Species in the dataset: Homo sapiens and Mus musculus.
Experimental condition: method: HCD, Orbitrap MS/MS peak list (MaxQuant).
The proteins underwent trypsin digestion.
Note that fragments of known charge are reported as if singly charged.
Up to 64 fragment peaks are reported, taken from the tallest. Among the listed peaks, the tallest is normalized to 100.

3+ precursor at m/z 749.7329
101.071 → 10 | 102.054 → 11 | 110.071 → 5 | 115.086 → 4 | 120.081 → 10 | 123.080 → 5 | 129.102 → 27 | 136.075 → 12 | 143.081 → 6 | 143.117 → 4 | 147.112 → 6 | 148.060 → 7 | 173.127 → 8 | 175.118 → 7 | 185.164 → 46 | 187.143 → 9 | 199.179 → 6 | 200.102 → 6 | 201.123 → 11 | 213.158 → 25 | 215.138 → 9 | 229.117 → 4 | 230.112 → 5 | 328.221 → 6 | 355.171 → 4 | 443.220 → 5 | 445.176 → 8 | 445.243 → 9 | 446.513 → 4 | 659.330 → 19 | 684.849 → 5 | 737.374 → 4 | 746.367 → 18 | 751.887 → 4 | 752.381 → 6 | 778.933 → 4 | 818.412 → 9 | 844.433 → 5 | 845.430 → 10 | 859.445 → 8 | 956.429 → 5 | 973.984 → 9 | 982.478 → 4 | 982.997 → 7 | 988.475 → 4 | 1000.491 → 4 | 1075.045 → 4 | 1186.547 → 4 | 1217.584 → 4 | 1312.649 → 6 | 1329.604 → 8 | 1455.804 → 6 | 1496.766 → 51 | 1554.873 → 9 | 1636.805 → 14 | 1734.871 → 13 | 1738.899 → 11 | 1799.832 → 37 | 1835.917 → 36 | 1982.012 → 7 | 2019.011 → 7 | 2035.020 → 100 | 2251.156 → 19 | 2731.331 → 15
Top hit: VIAQTVYGAKDIELSPEAQSK, 90%
Elemental formula: C99H163N25O34
Monoisotopic mass: 2246.1794 Da
Precursor error: -1.1 ppm
Share of listed intensity explained: 52%
Cleavages seen: 10 of 20
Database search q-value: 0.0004
Taxon: Mus musculus
Annotation:
101.071 immonium Q
102.054 immonium E
129.102 y1-H2O
136.075 immonium Y
147.112 y1
173.127 internal-TV-CO
185.164 a2
200.102 internal-AQ
201.123 internal-TV
213.158 b2
229.117 internal-DI
230.112 internal-QT
659.330 y6
746.367 y7
818.412 y15 2+
859.445 y8
973.984 y18-NH3 2+
982.478 y18 2+
988.475 y9
1734.871 y16
1835.917 y17
2035.020 y19